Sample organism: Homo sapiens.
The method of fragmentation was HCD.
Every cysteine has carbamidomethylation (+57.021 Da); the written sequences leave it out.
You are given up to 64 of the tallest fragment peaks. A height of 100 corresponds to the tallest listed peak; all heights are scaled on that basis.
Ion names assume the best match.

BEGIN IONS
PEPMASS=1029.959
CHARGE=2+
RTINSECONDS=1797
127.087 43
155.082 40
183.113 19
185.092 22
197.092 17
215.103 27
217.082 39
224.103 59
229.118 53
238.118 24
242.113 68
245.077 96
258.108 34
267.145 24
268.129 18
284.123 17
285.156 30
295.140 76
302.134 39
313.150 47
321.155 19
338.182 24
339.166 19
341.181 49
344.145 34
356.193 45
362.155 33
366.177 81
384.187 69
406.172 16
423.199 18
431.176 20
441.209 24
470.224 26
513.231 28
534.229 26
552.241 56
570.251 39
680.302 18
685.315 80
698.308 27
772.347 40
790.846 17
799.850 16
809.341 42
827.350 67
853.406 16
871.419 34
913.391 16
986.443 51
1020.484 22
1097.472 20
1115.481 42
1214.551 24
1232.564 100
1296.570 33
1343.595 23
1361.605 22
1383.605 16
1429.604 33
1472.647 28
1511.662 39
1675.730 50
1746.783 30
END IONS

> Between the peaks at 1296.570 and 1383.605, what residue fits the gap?
The match is serine (S): gap 87.035, residue mass 87.032.

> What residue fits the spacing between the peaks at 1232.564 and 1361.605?
The observed gap, 129.041, agrees with the residue mass of glutamate (E), 129.043.

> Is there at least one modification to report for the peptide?
None to report.

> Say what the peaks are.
{"a2": 127.087, "b2": 155.082, "internal-PS": 185.092, "internal-VD": 215.103, "internal-ES": 217.082, "b3-H2O": 224.103, "y2-H2O": 229.118, "b3": 242.113, "internal-DE": 245.077, "internal-EQ": 258.108, "internal-SVD-H2O": 284.123, "a4": 285.156, "b4-H2O": 295.140, "internal-SVD": 302.134, "b4": 313.150, "internal-PDK": 341.181, "y3-H2O": 344.145, "a5": 356.193, "y3": 362.155, "b5-H2O": 366.177, "b5": 384.187, "b6-H2O": 423.199, "internal-SVDE": 431.176, "b6": 441.209, "internal-EPDK": 470.224, "internal-PSAAGE": 513.231, "b7-H2O": 552.241, "b7": 570.251, "b8-H2O": 680.302, "b8": 698.308, "b17-H2O^2+": 790.846, "b17^2+": 799.850, "b9-H2O": 809.341, "b9": 827.350, "y10": 1020.484, "y12-H2O": 1214.551, "y12": 1232.564, "b13": 1296.570, "y13-H2O": 1343.595, "y13": 1361.605, "b14": 1383.605, "y14-NH3": 1472.647, "b16": 1511.662, "y16": 1675.730}

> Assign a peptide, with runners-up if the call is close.
GPSAAGEQEPDKESGASVDEV
Match probability: 99%

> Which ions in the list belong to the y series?
y3, y10, y12, y13 and y16.

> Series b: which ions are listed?
b2, b3, b4, b5, b6, b7, b8, b9, b13, b14, b16 and b17.